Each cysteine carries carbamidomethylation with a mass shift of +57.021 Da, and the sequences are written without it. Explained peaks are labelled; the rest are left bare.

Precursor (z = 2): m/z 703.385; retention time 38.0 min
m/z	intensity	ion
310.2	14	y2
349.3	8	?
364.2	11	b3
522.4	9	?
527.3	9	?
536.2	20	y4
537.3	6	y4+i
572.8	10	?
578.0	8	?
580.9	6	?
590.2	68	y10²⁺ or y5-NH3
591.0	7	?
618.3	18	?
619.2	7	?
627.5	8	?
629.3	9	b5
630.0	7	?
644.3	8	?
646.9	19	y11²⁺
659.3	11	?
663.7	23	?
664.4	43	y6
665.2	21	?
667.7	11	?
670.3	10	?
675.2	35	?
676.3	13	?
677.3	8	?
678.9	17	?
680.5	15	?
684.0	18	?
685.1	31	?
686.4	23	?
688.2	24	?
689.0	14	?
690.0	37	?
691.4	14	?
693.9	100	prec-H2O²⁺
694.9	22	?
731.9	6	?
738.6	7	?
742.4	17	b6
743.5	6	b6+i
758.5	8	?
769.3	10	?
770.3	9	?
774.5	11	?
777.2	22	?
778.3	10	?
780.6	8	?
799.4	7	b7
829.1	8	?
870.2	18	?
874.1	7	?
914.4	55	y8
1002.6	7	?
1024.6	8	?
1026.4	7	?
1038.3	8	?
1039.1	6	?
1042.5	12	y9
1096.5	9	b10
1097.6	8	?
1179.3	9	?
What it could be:
#1 ILHQHLGAPEER[+6.0201] (prob. 99%)
Elemental formula: C55[13C]6H98N20O18 | Intensity explained: 38% | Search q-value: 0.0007 | Source protein: Myoferlin (Myof, Q69ZN7) | Neutral mass: 1404.755 Da | Residues the ladder does not order: L2-H3, P9-E10, E11-R12

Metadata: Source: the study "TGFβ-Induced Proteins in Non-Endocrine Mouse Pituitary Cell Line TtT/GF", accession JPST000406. Derived from Mus musculus. Conditions of this sample: strain: TtT/GF; material: cultured cells; silac mix: vehicle (light) and TGFβ (heavy); fraction: fraction 12. Cleaved with trypsin. Tandem mass spectra were obtained on LTQ Orbitrap. Fragment tolerance: 0.5 m/z.